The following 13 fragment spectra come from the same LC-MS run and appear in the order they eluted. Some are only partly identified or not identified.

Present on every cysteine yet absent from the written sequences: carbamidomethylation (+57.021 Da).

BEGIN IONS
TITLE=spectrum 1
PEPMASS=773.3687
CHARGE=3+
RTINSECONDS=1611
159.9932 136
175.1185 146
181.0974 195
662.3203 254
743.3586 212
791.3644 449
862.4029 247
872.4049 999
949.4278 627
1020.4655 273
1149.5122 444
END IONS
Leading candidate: GERDTIAEPTVEASAENGTTNR
Confidence in the match: strong
Elemental formula: C92H152N30O40; Bonds covered: 9 of 21; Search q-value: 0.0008
Matched peaks: 175.1185 = y1, 662.3203 = y6, 743.3586 = b7, 791.3644 = y7, 862.4029 = y8, 872.4049 = b8, 949.4278 = y9, 1020.4655 = y10, 1149.5122 = y11

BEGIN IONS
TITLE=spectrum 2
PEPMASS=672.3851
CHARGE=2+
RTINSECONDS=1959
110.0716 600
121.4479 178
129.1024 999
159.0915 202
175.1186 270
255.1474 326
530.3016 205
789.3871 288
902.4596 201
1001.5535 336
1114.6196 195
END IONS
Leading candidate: KTLVLGSN(deam)GQLGR
Confidence in the match: strong
Elemental formula: C57H102N18O19; Bonds covered: 6 of 12; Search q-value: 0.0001
Matched peaks: 175.1186 = y1, 530.3016 = y5, 789.3871 = y8, 902.4596 = y9, 1001.5535 = y10, 1114.6196 = y11

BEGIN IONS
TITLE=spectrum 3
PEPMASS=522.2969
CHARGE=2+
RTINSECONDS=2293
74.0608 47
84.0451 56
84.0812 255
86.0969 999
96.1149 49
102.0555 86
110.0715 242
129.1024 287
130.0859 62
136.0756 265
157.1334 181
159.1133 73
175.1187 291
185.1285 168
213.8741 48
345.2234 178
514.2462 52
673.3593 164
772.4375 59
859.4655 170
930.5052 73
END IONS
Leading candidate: IASVNVN(deam)GIR
Confidence in the match: strong
Other contenders: IASVN(deam)VNGIR [very weak]
The fragments leave the site open.
Elemental formula: C44H78N14O15; Bonds covered: 6 of 9
Matched peaks, assuming the first: 86.0969 = imm(L/I), 157.1334 = a2, 175.1187 = y1, 185.1285 = b2, 345.2234 = y3, 673.3593 = y6, 772.4375 = y7, 859.4655 = y8, 930.5052 = y9

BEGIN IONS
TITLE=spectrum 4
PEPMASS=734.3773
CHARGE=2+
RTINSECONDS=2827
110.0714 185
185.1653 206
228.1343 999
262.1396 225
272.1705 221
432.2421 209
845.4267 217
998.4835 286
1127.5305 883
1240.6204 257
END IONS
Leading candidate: GAVIEH(ox)AVNEGLDK
Confidence in the match: weak
Matched peaks: 110.0714 = imm(H), 228.1343 = b3, 262.1396 = y2, 432.2421 = y4, 845.4267 = y8, 998.4835 = y9, 1127.5305 = y10, 1240.6204 = y11

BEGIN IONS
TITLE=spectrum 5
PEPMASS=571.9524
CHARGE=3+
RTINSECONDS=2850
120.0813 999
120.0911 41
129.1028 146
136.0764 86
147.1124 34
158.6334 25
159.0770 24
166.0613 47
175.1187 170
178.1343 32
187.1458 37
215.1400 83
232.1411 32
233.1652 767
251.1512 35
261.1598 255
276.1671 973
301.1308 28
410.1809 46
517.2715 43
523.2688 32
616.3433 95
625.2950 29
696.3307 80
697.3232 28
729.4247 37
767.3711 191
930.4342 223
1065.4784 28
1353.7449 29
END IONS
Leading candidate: LFITGNHYAAAYDTR picked at isotope +1
Confidence in the match: very strong
Elemental formula: C78H113N21O23; Bonds covered: 7 of 14; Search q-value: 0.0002
Matched peaks: 120.0813 = imm(F), 136.0764 = imm(Y), 159.0770 = int. TG, 175.1187 = y1, 187.1458 = int. IT-CO, 215.1400 = int. IT, 233.1652 = a2, 261.1598 = b2, 276.1671 = y2, 301.1308 = int. HY, 410.1809 = int. TGNH, 625.2950 = y5, 696.3307 = y6, 767.3711 = y7, 930.4342 = y8

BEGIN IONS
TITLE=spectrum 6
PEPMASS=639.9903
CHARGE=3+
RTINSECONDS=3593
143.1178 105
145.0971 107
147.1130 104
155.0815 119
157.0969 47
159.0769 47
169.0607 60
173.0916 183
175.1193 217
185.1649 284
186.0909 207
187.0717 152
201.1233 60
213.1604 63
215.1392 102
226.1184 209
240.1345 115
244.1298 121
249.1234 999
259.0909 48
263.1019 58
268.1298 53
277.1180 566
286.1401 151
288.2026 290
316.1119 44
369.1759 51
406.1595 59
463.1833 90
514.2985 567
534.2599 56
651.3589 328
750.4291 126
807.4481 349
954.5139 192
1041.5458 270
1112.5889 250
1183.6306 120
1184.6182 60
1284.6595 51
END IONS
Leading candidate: FEEGVATAASFGVHPEIR picked at isotope +1
Confidence in the match: very strong
Elemental formula: C86H129N23O27; Bonds covered: 14 of 17; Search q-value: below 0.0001
Matched peaks: 145.0971 = int. AT-CO, 155.0815 = int. AT-H2O, 157.0969 = int. GV, 159.0769 = int. AS, 169.0607 = int. EG-H2O, 173.0916 = int. AT, 175.1193 = y1, 187.0717 = int. EG, 226.1184 = int. ATA-H2O, 244.1298 = int. ATA, 249.1234 = a2, 259.0909 = int. EE, 268.1298 = int. EGV-H2O, 277.1180 = b2, 286.1401 = int. EGV, 288.2026 = y2, 316.1119 = int. EEG, 406.1595 = b3, 463.1833 = b4, 514.2985 = y4, 651.3589 = y5, 750.4291 = y6, 807.4481 = y7, 954.5139 = y8, 1041.5458 = y9, 1112.5889 = y10, 1183.6306 = y11, 1284.6595 = y12

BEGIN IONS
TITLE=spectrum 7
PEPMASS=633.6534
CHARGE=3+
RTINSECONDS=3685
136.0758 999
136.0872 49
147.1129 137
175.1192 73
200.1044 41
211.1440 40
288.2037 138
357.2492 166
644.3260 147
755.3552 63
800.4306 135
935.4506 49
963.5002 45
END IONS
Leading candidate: KAQIIMDYYQGDDPLK picked at isotope +1
Confidence in the match: strong
Elemental formula: C85H132N20O27S; Bonds covered: 5 of 15; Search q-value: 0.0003
Matched peaks: 136.0758 = imm(Y), 147.1129 = y1, 200.1044 = int. AQ, 211.1440 = int. PL, 357.2492 = y3, 644.3260 = y6, 755.3552 = y7-NH3, 800.4306 = b7, 935.4506 = y8, 963.5002 = b8

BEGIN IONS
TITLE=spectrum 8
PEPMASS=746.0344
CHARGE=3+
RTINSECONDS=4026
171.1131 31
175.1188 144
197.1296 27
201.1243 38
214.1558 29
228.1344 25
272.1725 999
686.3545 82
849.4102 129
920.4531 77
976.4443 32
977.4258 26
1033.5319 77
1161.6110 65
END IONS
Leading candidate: TPEKDGYNAVQIAYGQ(deam)IDPR
Confidence in the match: strong
Elemental formula: C98H150N26O34; Bonds covered: 8 of 19; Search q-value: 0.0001
Matched peaks: 171.1131 = a2, 175.1188 = y1, 228.1344 = int. VQ, 272.1725 = y2, 686.3545 = y6, 849.4102 = y7, 920.4531 = y8, 976.4443 = b9, 1033.5319 = y9, 1161.6110 = y10

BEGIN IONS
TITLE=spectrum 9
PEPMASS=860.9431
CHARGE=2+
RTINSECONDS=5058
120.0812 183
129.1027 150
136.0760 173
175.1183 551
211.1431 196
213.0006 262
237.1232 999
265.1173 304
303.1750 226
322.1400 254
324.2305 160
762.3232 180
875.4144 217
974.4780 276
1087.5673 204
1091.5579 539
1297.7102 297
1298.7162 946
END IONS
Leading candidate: TYGTPLLVLDEDEVR picked at isotope +1
Confidence in the match: very strong
Elemental formula: C76H122N18O27; Bonds covered: 8 of 14; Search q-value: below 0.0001
Matched peaks: 136.0760 = imm(Y), 175.1183 = y1, 211.1431 = int. PL, 237.1232 = a2, 265.1173 = b2, 322.1400 = b3, 324.2305 = int. PLL, 762.3232 = y6, 875.4144 = y7, 974.4780 = y8, 1087.5673 = y9, 1297.7102 = y11, 1298.7162 = y11+i

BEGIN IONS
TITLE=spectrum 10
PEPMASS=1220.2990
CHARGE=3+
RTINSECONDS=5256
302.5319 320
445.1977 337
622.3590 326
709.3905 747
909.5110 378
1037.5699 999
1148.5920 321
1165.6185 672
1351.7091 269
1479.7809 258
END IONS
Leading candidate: VSDEIIADGVATHGLLGASVQDASSVQGATVSGAYIAK picked at isotope +1
Confidence in the match: weak
Matched peaks: 445.1977 = int. SDEI, 622.3590 = y6, 709.3905 = y7, 909.5110 = y9, 1037.5699 = y11, 1148.5920 = y12-NH3, 1165.6185 = y12, 1351.7091 = y14

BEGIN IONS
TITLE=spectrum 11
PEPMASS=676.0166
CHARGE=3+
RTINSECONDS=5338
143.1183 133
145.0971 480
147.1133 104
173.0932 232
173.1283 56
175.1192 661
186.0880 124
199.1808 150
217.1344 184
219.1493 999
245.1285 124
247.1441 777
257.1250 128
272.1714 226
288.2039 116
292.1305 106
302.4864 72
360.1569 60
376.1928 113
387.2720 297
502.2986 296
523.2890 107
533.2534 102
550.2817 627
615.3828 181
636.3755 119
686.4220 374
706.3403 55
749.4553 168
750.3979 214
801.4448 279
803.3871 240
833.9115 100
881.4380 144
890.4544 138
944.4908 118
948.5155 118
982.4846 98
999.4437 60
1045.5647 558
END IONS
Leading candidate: FVLPDRSEVTMTVPFMR picked at isotope +1
Confidence in the match: strong
Elemental formula: C91H145N23O25S2; Bonds covered: 7 of 16; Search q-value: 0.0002
Matched peaks: 175.1192 = y1, 217.1344 = int. PF-CO, 219.1493 = a2, 245.1285 = int. PF, 247.1441 = b2, 533.2534 = y4-NH3, 550.2817 = y4, 750.3979 = y6, 881.4380 = y7, 944.4908 = b8, 982.4846 = y8

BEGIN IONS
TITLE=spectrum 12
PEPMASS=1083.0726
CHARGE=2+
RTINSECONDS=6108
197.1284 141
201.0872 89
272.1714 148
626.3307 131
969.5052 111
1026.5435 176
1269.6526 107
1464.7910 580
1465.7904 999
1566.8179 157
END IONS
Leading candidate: AEGLDLTPVLEGPVFPAGEPR picked at isotope +1
Confidence in the match: strong
Elemental formula: C98H154N24O31; Bonds covered: 6 of 20; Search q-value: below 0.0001
Matched peaks: 197.1284 = int. PV, 201.0872 = b2, 272.1714 = y2, 626.3307 = y6, 969.5052 = y9, 1026.5435 = y10, 1464.7910 = y14, 1465.7904 = y14+i

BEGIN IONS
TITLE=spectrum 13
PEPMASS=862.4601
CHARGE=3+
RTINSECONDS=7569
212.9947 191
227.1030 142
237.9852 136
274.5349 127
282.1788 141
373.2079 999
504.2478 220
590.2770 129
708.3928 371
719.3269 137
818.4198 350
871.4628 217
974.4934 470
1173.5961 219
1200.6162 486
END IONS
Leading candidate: PALPDTLYVTELVAQGVVNTMPEK
Confidence in the match: strong
Elemental formula: C116H189N27O37S; Bonds covered: 10 of 23; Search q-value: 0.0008
Matched peaks: 227.1030 = int. PE, 282.1788 = b3, 373.2079 = y3, 504.2478 = y4, 708.3928 = b7, 719.3269 = y6, 818.4198 = y7, 871.4628 = b8, 974.4934 = y9, 1173.5961 = y11, 1200.6162 = b11

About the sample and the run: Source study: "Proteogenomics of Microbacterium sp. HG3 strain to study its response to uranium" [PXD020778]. Sample: Microbacterium sp. Proteins were separated by SDS-PAGE, gel bands were excised and digested with trypsin, and peptides were analysed by nanoLC-MS/MS with a 180-min gradient on a Q Exactive HF. Digested with trypsin. The instrument in this experiment was Q Exactive HF.